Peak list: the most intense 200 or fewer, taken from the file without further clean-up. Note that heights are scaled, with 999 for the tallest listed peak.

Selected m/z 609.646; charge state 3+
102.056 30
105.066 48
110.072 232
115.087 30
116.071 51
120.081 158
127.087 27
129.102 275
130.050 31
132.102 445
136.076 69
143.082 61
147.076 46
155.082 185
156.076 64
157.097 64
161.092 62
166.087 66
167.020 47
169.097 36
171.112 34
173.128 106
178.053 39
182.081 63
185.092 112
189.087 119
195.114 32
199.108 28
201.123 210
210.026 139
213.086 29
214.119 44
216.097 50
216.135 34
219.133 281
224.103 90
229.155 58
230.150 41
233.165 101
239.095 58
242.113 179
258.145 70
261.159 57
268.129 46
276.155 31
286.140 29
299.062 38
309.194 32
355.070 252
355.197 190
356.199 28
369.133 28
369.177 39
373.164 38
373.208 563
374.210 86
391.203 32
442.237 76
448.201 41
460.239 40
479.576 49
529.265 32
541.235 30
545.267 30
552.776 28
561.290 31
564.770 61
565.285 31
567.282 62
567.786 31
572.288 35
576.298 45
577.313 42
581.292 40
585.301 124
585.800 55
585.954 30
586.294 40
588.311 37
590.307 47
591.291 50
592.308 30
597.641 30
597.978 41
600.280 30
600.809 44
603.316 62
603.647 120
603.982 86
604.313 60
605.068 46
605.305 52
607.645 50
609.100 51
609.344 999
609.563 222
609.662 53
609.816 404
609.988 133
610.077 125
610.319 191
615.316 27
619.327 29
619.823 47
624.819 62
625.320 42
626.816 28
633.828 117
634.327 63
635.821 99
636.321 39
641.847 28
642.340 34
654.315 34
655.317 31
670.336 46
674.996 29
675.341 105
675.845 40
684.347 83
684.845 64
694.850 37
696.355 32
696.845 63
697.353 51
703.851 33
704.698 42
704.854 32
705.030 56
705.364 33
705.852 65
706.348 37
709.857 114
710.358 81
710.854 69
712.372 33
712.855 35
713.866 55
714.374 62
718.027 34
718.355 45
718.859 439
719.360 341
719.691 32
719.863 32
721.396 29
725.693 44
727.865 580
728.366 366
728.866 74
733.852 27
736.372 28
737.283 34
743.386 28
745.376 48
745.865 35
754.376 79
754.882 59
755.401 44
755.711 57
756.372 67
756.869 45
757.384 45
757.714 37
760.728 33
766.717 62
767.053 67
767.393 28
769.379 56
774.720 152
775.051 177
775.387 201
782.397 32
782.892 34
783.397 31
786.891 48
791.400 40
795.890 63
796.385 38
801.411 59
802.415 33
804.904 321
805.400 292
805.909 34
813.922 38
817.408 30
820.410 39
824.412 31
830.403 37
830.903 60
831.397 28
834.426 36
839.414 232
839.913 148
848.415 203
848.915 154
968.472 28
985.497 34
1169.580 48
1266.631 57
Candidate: STPRSGKSPSPSPTSPGSL, high, 99%
Intensity explained: 46% | Bonds covered: 15 of 18 | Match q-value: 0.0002 | Protein's organism: Homo sapiens | Measured neutral mass: 1825.916 Da
Labelled peaks: {"127.087": "internal PG-CO", "132.102": "y1", "155.082": "internal PG", "157.097": "internal SP-CO", "161.092": "a2", "171.112": "internal TP-CO", "185.092": "internal SP", "189.087": "b2", "199.108": "internal TP", "201.123": "y2-H2O", "216.135": "internal KS", "219.133": "y2", "224.103": "internal SPG-H2O", "242.113": "internal SPG", "258.145": "a3", "268.129": "b3-H2O", "276.155": "y3", "286.140": "b3", "355.197": "y4-H2O", "356.199": "y4-H2O isotope", "369.177": "internal SPSP", "373.208": "y4", "374.210": "y4 isotope", "442.237": "b4", "460.239": "y5", "529.265": "b5", "561.290": "y6", "576.298": "b12-H2O 2+", "585.301": "b12 2+", "585.800": "b12 2+ isotope", "586.294": "b6", "603.647": "p-H2O 3+", "603.982": "p-H2O 3+ isotope", "604.313": "p-H2O 3+ 2nd isotope", "624.819": "b13-H2O 2+", "625.320": "b13-H2O 2+ isotope", "633.828": "b13 2+", "634.327": "b13 2+ isotope", "675.341": "b14-H2O 2+", "675.845": "b14-H2O 2+ isotope", "684.347": "b14 2+", "684.845": "b14 2+ isotope", "718.859": "b15-H2O 2+", "719.360": "b15-H2O 2+ isotope", "719.863": "b15-H2O 2+ 2nd isotope", "727.865": "b15 2+", "728.366": "b15 2+ isotope", "728.866": "b15 2+ 2nd isotope", "745.376": "y8", "795.890": "b17-H2O 2+", "796.385": "b17-H2O 2+ isotope", "801.411": "b8", "802.415": "b8 isotope", "804.904": "b17 2+", "805.400": "b17 2+ isotope", "805.909": "b17 2+ 2nd isotope", "824.412": "y9-H2O", "839.414": "b18-H2O 2+", "839.913": "b18-H2O 2+ isotope", "848.415": "b18 2+", "848.915": "b18 2+ isotope", "968.472": "b10-NH3", "985.497": "b10", "1169.580": "b12", "1266.631": "b13"}

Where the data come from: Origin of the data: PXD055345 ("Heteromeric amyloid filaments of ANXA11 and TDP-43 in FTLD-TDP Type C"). Species sampled: Homo sapiens. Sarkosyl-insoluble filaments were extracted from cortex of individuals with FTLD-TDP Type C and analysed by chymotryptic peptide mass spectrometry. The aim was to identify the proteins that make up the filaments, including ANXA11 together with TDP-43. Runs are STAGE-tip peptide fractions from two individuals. Recorded for this sample: material: prefrontal cortex, sarkosyl-insoluble filament extract; clinical group: FTLD-TDP type C; extract: sarkosyl-insoluble, chymotrypsin digest; fraction: 3. Digestion: chymotrypsin. Instrument: Q Exactive Plus, HCD.